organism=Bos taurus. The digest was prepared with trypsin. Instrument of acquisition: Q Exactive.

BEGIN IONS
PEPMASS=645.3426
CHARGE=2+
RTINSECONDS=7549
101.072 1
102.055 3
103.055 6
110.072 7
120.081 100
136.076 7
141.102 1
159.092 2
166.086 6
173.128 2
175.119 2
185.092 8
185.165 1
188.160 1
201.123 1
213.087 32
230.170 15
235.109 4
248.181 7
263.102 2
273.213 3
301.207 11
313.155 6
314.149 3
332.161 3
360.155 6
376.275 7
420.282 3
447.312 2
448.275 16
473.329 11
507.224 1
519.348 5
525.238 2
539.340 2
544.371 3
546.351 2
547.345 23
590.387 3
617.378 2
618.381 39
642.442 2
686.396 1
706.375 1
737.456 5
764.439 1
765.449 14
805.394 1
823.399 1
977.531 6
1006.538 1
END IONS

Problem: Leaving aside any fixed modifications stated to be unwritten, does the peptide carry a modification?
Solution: Affirmative: a TMT 6/10/11-plex tag on the N-terminus.

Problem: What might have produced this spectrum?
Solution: (+229.16)-AFVAFPDFF (confident, 99%)

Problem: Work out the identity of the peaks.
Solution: y1 (166.086); y2 (313.155); y4 (525.238); b1 (301.207); b2 (448.275); b3 (547.345); b4 (618.381); b5 (765.449); b7 (977.531); y4-H2O (507.224); a1 (273.213); a2 (420.282); a3 (519.348); a4 (590.387); a5 (737.456); int PD-CO (185.092); int PD (213.087); int DF-CO (235.109); int DF (263.102); int FPD (360.155); imm. F (120.081); cleaved tag (230.170)

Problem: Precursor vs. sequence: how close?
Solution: The deviation from the calculated m/z of 645.3420 is +0.9 ppm.

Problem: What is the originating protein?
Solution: Maltase-glucoamylase (MGAM, A0ABI0NWJ5), residues 1350 to 1358.